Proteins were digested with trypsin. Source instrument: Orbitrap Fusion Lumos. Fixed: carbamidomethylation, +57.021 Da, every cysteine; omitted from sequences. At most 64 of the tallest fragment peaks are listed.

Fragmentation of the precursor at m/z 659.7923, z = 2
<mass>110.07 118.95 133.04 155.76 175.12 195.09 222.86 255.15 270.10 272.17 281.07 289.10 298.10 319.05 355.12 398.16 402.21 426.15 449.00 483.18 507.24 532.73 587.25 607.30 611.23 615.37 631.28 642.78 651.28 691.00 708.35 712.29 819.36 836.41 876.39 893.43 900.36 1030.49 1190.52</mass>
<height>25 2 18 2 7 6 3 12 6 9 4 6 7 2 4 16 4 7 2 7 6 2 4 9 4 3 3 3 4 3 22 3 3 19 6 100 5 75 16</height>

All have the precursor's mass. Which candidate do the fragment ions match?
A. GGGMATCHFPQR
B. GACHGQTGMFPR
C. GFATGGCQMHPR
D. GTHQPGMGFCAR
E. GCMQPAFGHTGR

GACHGQTGMFPR, option B. For the b and y ions, the match counts are 2 for A, 13 for B, 3 for C, 2 for D and 2 for E.

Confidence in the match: 99%
Peak annotations:
175.12  y1 +R
272.17  y2 +P
607.30  y5 +GMF
708.35  y6 +T
836.41  y7 +Q
893.43  y8 +G
1030.49  y9 +H
1190.52  y10 +C
631.28  y11++ +A
289.10  b3 +GAC
426.15  b4 +H
483.18  b5 +G
611.23  b6 +Q
255.15  y2-NH3
402.21  y3-NH3
507.24  y9-NH3++
587.25  y10-NH3++
398.16  a4
651.28  parent-NH3++
195.09  int HG
270.10  int CH-CO
298.10  int CH
355.12  int CHG
110.07  imm H
133.04  imm C(cam)